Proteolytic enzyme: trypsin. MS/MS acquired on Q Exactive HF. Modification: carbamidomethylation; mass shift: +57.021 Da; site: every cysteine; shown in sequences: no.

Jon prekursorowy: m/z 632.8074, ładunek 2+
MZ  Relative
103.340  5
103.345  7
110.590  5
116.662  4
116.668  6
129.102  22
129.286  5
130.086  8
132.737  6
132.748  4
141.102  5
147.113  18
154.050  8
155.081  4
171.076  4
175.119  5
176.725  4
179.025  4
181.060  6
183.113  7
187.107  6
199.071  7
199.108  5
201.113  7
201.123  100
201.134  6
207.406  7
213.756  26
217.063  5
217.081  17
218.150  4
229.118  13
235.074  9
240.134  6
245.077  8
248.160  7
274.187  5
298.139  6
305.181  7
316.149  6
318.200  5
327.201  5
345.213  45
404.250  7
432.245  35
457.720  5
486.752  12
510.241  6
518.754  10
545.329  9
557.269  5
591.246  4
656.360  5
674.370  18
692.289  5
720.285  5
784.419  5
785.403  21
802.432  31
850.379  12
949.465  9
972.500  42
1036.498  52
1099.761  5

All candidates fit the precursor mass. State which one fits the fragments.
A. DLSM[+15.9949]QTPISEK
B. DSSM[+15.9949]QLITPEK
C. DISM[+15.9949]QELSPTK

The answer is C. b and y ions that find a matching peak: 10 for A, 1 for B and 14 for C.

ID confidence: 0.99
Assigned peaks:
mz,ion
129.10,y1-H2O
130.09,y1-NH3
147.11,y1
199.11,internal PT
201.12,a2
217.06,internal SM[+15.9949]-H2O
229.12,b2
235.07,internal SM[+15.9949]
248.16,y2
298.14,b3-H2O
316.15,b3
327.20,y3-H2O
345.21,y3
432.25,y4
486.75,y9-CH4SO++
510.24,y9-NH3++
518.75,y9++
545.33,y5
591.25,b5
656.36,y6-H2O
674.37,y6
692.29,a6
720.29,b6
784.42,y7-H2O
785.40,y7-NH3
802.43,y7
949.47,y8
972.50,y9-CH4SO
1036.50,y9